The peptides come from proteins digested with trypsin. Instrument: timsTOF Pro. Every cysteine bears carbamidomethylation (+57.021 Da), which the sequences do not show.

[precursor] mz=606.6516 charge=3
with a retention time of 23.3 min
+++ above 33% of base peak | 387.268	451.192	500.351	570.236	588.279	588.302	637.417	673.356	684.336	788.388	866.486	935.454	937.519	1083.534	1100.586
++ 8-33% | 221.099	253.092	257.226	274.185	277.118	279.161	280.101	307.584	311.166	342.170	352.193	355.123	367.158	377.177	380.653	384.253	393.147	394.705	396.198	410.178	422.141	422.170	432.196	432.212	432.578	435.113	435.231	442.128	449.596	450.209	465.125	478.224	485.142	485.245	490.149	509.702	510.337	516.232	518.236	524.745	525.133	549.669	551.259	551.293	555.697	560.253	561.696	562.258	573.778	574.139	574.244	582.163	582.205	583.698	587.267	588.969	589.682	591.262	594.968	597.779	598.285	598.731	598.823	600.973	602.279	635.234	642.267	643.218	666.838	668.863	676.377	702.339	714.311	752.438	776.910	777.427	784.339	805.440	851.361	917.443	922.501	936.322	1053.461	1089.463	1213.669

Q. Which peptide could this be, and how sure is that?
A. QHTTHLYANDHLIVR (99%)

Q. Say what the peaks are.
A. 274.185 is y_2+, 387.268 is y_3+, 500.351 is y_4+, 637.417 is y_5+, 752.438 is y_6+, 866.486 is y_7+, 937.519 is y_8+, 1100.586 is y_9+, 1213.669 is y_10+, 776.910 is y_13++, 591.262 is b_10++, 598.823 is y_10-NH3++, 450.209 is b_4-H2O+, 451.192 is b_4-NH3+, 587.267 is b_5-H2O+, 432.212 is b_7-H2O++, 935.454 is b_8-NH3+, 524.745 is b_9-H2O++, 600.973 is p-NH3+++, 485.245 is internal HLYA

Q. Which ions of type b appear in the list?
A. b10.